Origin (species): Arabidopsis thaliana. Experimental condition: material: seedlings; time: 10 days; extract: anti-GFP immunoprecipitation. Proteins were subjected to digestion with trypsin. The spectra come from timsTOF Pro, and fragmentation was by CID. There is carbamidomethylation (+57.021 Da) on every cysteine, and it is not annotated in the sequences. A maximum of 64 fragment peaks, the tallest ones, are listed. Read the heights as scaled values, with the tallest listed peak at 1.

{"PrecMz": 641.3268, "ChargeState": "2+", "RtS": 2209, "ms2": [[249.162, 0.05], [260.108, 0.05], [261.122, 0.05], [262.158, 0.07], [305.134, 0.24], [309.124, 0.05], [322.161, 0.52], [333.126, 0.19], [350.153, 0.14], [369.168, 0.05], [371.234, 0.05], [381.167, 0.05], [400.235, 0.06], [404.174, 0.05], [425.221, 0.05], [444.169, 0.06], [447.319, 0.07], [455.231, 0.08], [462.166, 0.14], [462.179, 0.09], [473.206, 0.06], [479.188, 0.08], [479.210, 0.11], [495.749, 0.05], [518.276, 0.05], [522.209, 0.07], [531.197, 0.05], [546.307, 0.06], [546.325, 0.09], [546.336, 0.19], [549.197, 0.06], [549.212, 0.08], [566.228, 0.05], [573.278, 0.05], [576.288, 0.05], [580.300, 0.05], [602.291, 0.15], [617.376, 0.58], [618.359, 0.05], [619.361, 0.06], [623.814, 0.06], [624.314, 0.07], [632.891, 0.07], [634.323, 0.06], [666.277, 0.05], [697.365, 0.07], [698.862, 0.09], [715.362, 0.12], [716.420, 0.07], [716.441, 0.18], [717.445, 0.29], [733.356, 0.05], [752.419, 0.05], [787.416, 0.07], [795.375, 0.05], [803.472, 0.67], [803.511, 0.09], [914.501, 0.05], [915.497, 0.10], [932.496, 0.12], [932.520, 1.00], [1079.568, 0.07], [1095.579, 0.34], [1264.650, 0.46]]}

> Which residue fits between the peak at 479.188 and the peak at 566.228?
The separation is 87.040, consistent with serine (S) at residue mass 87.032.

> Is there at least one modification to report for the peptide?
Negative.

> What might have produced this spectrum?
WYESVASQLAK
Certainty: high

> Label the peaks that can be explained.
ion	m/z
a2+	322.16
b2+	350.15
b3+	479.19
y5+	546.33
b4+	566.23
y7+	716.42
y8+	803.47
y9-H2O+	914.50
y9+	932.50
y10+	1095.58